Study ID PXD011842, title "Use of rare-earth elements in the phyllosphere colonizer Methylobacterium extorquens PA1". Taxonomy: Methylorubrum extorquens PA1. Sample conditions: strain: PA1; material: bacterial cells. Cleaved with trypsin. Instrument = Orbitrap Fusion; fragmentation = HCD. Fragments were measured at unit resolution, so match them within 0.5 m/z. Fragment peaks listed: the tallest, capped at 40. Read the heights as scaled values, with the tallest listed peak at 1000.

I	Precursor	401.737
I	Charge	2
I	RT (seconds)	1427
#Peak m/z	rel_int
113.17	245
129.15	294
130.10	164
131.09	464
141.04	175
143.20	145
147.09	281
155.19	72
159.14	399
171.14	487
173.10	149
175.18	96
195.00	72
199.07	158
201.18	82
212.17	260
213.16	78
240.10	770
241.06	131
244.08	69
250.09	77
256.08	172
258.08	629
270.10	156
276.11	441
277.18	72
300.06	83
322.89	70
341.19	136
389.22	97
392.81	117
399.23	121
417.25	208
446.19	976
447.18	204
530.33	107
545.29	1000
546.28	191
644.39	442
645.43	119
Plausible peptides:
1) GTVVGIEK (high)
PTMs: none
Elemental formula: C35H63N9O12
Bond coverage: 6 of 7
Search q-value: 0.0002
Protein match: 30S ribosomal protein S1 (rpsA, A0A1S1P200)
Neutral mass: 801.459 Da
Order not shown by the fragments: G1-T2
Ion assignments:
- y1, 147.09
- y2, 276.11
- y3, 389.22
- y4, 446.19
- y5, 545.29
- y6, 644.39
- y6 2+, 322.89
- b2, 159.14
- b3, 258.08
- y1-H2O, 129.15
- b2-H2O, 141.04
- b3-H2O, 240.10
- a2, 131.09
- parent-H2O 2+, 392.81
- y4 13C, 447.18
- y5 13C, 546.28
- y6 13C, 645.43